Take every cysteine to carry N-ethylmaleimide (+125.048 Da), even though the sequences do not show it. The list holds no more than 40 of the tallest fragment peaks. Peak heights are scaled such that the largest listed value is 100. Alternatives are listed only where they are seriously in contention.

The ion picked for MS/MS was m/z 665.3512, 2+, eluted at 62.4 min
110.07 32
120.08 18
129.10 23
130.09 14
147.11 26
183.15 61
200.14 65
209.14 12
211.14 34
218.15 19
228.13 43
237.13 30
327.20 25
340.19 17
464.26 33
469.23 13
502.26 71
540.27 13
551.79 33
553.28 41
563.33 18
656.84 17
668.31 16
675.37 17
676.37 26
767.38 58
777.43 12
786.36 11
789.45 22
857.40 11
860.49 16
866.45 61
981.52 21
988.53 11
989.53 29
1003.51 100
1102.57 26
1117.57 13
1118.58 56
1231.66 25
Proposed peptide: NLVHVVDFGMAK
Match confidence: confident
Runners-up: none in contention
Explained intensity: 68% | Residues the ladder does not order: N1-L2, F8-G9
Fragment annotation:
y1 147.11
y2 218.15
y5 553.28
y6 668.31
y7 767.38
y8 866.45
y9 1003.51
y9^2+ 502.26
y10 1102.57
y10^2+ 551.79
b2 228.13
b3 327.20
b4 464.26
b5 563.33
b7 777.43
b9 981.52
y1-H2O 129.10
y1-NH3 130.09
a2 200.14
p-NH3^2+ 656.84
int. VH-CO 209.14
int. VH 237.13
imm. H 110.07
imm. F 120.08

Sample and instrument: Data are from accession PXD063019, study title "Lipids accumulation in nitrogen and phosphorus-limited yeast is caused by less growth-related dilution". Organisms in this study: Yarrowia lipolytica and Rhodotorula toruloides. The proteins were cleaved with trypsin. These are HCD spectra.